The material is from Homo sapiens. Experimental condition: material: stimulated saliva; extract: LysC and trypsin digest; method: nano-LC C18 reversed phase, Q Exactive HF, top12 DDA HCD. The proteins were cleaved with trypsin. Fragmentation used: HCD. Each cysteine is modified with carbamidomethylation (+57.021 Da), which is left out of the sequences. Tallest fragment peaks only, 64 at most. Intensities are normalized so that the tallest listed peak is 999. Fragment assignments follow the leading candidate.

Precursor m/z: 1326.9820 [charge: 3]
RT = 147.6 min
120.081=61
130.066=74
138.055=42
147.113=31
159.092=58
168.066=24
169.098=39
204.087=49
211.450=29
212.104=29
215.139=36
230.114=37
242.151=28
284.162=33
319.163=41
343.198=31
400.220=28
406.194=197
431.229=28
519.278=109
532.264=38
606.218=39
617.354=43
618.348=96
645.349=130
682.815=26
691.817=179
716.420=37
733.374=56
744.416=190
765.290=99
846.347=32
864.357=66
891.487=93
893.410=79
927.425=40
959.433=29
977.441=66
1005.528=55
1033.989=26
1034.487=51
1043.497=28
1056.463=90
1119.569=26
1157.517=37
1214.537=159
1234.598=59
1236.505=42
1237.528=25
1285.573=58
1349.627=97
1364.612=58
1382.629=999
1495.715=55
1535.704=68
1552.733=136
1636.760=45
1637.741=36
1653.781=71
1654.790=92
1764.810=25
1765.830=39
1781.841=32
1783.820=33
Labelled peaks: 147.113: y1 +K, 319.163: y3 +GD, 406.194: y4 +S, 519.278: y5 +I, 618.348: y6 +V, 733.374: y7 +D, 893.410: y8 +C, 1056.463: y9 +Y, 1157.517: y10 +T, 1214.537: y11 +G, 1285.573: y12 +A, 1382.629: y13 +P, 691.817: y13(2+), 1495.715: y14 +L, 1552.733: y15 +G, 1653.781: y16 +T, 1781.841: y17 +Q, 532.264: b5, 645.349: b6 +I, 744.416: b7 +V, 891.487: b8 +F, 1005.528: b9 +N, 1119.569: b10 +N, 1234.598: b11 +D, 1349.627: b12 +D, 1535.704: b13 +W, 1636.760: b14 +T, 1783.820: b15 +F, 1364.612: y13-H2O, 682.815: y13-H2O(2+), 1764.810: y17-NH3, 927.425: b16-NH3(2+), 1033.989: b18-H2O(2+), 1034.487: b18-NH3(2+), 617.354: a6, 716.420: a7, 169.098: internal PA, 212.104: internal QT-H2O, 215.139: internal LT, 230.114: internal QT, 242.151: internal LQ, 343.198: internal TLQ, 400.220: internal LQTG, 120.081: immonium F, 159.092: immonium W, 1654.790: y16 M+1
Match: GNRGFIVFNNDDWTFSLTLQTGLPAGTYCDVISGDK - 90%
Molecular formula: C177H264N46O57S; Theoretical neutral mass: 3977.8894 Da; Precursor mass error: +8.7 ppm; Observed mass: 3977.924 Da; Order not shown by the fragments: G1-F5, S16-L19, G34-D35